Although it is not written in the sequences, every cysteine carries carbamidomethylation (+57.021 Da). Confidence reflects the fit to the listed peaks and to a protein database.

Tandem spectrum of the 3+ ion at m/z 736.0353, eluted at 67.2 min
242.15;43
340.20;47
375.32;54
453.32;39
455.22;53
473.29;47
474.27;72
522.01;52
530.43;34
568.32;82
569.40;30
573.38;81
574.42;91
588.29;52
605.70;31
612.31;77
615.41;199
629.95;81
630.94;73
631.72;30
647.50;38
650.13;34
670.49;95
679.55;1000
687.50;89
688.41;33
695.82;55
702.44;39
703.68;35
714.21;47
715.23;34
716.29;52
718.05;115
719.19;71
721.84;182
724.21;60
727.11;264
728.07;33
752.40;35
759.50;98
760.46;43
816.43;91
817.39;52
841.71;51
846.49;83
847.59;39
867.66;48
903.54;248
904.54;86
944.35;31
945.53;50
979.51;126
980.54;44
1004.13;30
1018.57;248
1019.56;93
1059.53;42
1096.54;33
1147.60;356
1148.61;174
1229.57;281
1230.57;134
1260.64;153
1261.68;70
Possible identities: {"[Carbamyl]-RPLDYEKNPAYEVDVQAR": "medium, 80%"}
Precursor neutral mass: 2205.084 Da
Ion assignments:
- y(5), 588.29
- y(6), 687.50
- y(7), 816.43
- y(8), 979.51
- y(10), 1147.60
- y(10) 2+, 574.42
- y(14) 2+, 841.71
- y(17) 2+, 1004.13
- b(7), 945.53
- b(8), 1059.53
- b(8) 2+, 530.43
- b(14) 2+, 867.66
- b(5)-H2O or y(6)-NH3, 670.49
- y(8) isotope, 980.54
- y(10) isotope, 1148.61

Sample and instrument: The sample analysed here came from Homo sapiens. The sample: method: Orbitrap Fusion Lumos, trypsin digest, CID. The peptides come from proteins digested with trypsin. The technique used to fragment the peptides was CID. MS2 resolution: low (0.5 m/z tolerance).